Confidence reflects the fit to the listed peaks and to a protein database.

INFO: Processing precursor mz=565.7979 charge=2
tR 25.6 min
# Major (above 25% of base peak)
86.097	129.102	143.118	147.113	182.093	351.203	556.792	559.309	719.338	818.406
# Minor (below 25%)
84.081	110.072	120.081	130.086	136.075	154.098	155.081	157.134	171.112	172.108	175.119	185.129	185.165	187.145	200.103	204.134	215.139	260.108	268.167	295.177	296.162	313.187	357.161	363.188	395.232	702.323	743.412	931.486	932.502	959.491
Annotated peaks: y1 +K 147.11; y3 +SE 363.19; y5 +PV 559.31; y6 +C[Carbamidomethyl] 719.34; y7 +V 818.41; y8 +I 931.49; b2 +QA 200.10; b3 +I 313.19; y1-18 129.10; y1-17 130.09; b2-18 182.09; b3-18 295.18; b3-17 296.16; b4-17 395.23; a2 172.11; precursor-18^2 556.79; int AI-28 157.13; int AI 185.13; int VC[Carbamidomethyl] 260.11; int VC[Carbamidomethyl]P 357.16; immonium K-17 84.08; immonium L/I 86.10
First choice: QAIVC[Carbamidomethyl]PVSEK
P(correct): 99%
Modified residues: carbamidomethylation on C5
Formula: C48H83N13O16S
Theoretical neutral mass: 1129.5801 Da
Mass error: +1.0 ppm
Measured neutral mass: 1129.581 Da
Order taken from the database: Q1-A2, P6-V7, S8-E9

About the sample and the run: The peptides come from proteins digested with trypsin. Acquisition was done on Q Exactive HF.